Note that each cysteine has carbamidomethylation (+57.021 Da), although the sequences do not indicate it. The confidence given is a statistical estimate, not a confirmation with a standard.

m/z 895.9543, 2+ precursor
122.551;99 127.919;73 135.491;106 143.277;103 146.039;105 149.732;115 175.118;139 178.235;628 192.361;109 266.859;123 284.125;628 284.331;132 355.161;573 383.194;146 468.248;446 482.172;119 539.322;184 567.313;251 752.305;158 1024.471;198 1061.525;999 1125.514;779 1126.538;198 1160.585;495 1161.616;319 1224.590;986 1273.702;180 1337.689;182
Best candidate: VPADAIVTSSAVTM(+15.99)EQR (90%)
Mods: oxidation on M14 | Chemical formula: C74H127N21O28S | Monoisotopic mass: 1789.8880 Da | Matched intensity: 68% | Cleavages seen: 5 of 16 | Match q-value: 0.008 | Taxon: Trichoplusia ni | Measured neutral mass: 1789.894 Da
Fragment annotation: 175.118 (y1) | 1024.471 (y9) | 1125.514 (y10) | 1224.590 (y11) | 383.194 (b4) | 567.313 (b6) | 1061.525 (y10-CH4SO) | 1160.585 (y11-CH4SO) | 539.322 (a6) | 284.125 (int. PAD) | 355.161 (int. PADA) | 468.248 (int. PADAI)

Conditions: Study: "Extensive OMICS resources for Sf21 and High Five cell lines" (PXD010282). The study's record names Spodoptera frugiperda and Trichoplusia ni. Recorded for this sample: strain: High Five; material: cells; extract: tryptic peptides, high pH reversed-phase prefractionated; method: MaxQuant Andromeda peak list, HCD FTMS. Digestion enzyme: trypsin. Note that fragments of known charge are reported as if singly charged.